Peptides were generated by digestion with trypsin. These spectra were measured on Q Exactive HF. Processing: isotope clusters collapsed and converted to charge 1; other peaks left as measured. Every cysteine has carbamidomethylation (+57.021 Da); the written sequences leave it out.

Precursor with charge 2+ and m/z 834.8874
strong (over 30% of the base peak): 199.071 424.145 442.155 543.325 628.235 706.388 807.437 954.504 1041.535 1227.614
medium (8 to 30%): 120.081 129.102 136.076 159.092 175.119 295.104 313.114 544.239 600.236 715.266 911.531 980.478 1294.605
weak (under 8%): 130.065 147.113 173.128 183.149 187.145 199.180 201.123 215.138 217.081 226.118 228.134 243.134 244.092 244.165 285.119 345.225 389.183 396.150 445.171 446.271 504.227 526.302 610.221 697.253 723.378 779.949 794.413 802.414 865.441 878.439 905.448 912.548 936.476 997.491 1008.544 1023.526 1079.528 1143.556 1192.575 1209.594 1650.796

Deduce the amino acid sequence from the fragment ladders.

The precursor appears at m/z 834.8874 with charge 2+; its neutral mass is 1667.760 Da.

y series from the C-terminal end, starting value H2O + H+ (19.018):
y1 175.119: +156.101 = R
y3 345.225: +170.106 = possibly A + V, or G + L/I (order not shown)
y4 446.271: +101.046 = T
y5 543.325: +97.054 = P
y6 706.388: +163.063 = Y
y7 807.437: +101.049 = T
y8 954.504: +147.067 = F
y9 1041.535: +87.031 = S
y10 1227.614: +186.079 = W
MH+ - last y ion: 441.15 = a gap (residues unknown)

b series (read from the N-terminus; start 1.007, a proton):
b ion 313.114: +312.107 = a gap (residues unknown)
b ion 442.155: +129.041 = E
b ion 628.235: +186.080 = W
b ion 715.266: +87.031 = S

The steps fix [gap 312.107]EWSFTYPT[gap 170.106]R, where a mass stands for residues that they leave open.

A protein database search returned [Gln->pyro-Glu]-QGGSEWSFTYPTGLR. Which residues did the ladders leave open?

312.107 = [Gln->pyro-Glu]-QGGS (calculated 312.107)
170.106 = GL (calculated 170.106)
Its calculated mass is 1667.758 Da, and the precursor gives 1667.760.

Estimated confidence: 99%
Peak labels:
120.081 → F immonium
136.076 → Y immonium
159.092 → W immonium
175.119 → y1
199.071 → int. SE-H2O
217.081 → int. SE
285.119 → a4
295.104 → b4-H2O
313.114 → b4
345.225 → y3
424.145 → b5-H2O
442.155 → b5
446.271 → y4
526.302 → y5-NH3
543.325 → y5
600.236 → a6
610.221 → b6-H2O
628.235 → b6
697.253 → b7-H2O
706.388 → y6
715.266 → b7
807.437 → y7
954.504 → y8
1023.526 → y9-H2O
1041.535 → y9
1209.594 → y10-H2O
1227.614 → y10